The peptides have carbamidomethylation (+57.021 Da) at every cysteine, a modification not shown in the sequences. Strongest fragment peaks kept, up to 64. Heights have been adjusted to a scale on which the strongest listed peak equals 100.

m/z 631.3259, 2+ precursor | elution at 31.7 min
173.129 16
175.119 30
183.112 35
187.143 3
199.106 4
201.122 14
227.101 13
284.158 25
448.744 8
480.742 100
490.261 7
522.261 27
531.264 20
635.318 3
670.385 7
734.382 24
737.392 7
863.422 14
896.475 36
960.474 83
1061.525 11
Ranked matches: {"VTTPEVM[+15.9949]DVVR": 0.95}
Chemical formula: C53H92N14O19S
Calculated mass: 1260.6384 Da
Bond coverage: 6 of 10
Residues whose order the peaks leave open: V1-T2, M7-V10
Labelled peaks:
  173.129 a2
  175.119 y1
  183.112 b2-H2O
  199.106 TP internal
  201.122 b2
  227.101 PE internal
  284.158 b3-H2O
  448.744 y8-CH4SO++
  480.742 y8++
  522.261 y9-H2O++
  531.264 y9++
  635.318 y5
  670.385 y6-CH4SO
  734.382 y6
  863.422 y7
  896.475 y8-CH4SO
  960.474 y8
  1061.525 y9

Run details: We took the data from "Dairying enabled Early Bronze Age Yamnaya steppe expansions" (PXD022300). The sample: organism: Homo sapiens; material: dental calculus (ancient). The digesting enzyme was trypsin. Data acquired on Q Exactive HF.